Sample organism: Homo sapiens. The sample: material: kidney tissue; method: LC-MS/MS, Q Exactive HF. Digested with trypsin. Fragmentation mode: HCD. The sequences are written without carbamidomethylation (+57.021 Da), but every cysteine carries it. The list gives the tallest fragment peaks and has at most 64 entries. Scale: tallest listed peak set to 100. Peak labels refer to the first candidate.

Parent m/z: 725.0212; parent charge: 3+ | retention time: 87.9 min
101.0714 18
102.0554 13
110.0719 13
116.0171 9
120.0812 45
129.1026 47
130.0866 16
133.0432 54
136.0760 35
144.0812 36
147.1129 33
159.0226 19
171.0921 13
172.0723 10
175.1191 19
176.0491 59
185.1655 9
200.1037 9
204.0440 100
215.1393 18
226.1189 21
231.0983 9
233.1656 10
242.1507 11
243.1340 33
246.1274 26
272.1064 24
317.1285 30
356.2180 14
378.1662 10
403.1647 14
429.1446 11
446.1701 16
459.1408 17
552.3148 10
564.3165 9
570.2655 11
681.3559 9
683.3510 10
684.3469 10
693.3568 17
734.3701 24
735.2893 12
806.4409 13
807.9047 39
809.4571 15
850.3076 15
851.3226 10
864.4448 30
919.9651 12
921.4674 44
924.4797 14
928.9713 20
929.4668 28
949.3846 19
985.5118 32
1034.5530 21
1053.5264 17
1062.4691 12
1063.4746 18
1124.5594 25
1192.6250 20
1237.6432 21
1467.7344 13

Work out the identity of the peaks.
102.0554 imm E; 120.0812 imm F; 129.1026 y1-H2O; 130.0866 y1-NH3; 133.0432 imm C(cam); 136.0760 imm Y; 147.1129 y1; 176.0491 a1; 204.0440 b1; 215.1393 internal LE-CO; 231.0983 internal TE; 243.1340 internal LE; 317.1285 b2; 356.2180 internal LEL; 378.1662 internal FTE; 446.1701 b3; 552.3148 y4; 681.3559 y5; 734.3701 y12(2+); 807.9047 y13(2+); 809.4571 y6; 864.4448 y14(2+); 919.9651 y15-H2O(2+); 924.4797 y7; 928.9713 y15(2+); 929.4668 y15(2+) 13C; 985.5118 y16(2+); 1053.5264 y8; 1124.5594 y9; 1237.6432 y10; 1467.7344 y12

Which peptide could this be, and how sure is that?
(+43.01)-CLELFTELAEDKENYKK (99%)